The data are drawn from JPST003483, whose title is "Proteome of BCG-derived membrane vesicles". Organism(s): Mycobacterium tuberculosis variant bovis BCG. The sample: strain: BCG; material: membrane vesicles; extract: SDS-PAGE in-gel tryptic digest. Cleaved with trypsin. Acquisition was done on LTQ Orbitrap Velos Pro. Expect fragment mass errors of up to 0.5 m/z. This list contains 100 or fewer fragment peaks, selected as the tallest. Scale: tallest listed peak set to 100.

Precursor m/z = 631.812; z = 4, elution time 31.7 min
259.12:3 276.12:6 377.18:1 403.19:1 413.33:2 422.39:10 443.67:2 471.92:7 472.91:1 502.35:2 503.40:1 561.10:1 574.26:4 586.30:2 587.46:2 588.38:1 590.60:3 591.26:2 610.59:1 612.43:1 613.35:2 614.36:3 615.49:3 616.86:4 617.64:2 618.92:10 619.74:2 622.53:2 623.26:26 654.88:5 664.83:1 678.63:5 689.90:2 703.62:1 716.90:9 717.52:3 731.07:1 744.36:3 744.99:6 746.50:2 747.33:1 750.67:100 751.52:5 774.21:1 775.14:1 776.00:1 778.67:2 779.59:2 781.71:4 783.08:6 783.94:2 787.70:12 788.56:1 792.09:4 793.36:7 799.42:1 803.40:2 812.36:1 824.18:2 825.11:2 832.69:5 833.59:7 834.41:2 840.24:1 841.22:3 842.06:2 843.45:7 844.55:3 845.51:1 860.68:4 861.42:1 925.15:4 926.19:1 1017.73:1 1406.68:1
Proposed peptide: FQTDALEYLDRDDVPDEVKQK
Confidence: 0.99
Formula: C110H170N28O40 | Monoisotopic mass: 2523.2129 Da | Cleavages seen: 8 of 20 | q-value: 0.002 | Neutral mass: 2523.219 Da
Fragment ions:
m/z 259.12: b2-NH3
m/z 276.12: b2
m/z 422.39: y7^2+
m/z 471.92: y8^2+
m/z 574.26: y14^3+
m/z 614.36: y5-NH3
m/z 654.88: y16^3+
m/z 678.63: y17^3+
m/z 716.90: y18^3+
m/z 750.67: y19^3+ or b19^3+
m/z 783.08: b13-H2O^2+
m/z 792.09: b13^2+
m/z 843.45: y7
m/z 844.55: y7 13C
m/z 860.68: y14^2+
m/z 925.15: y15^2+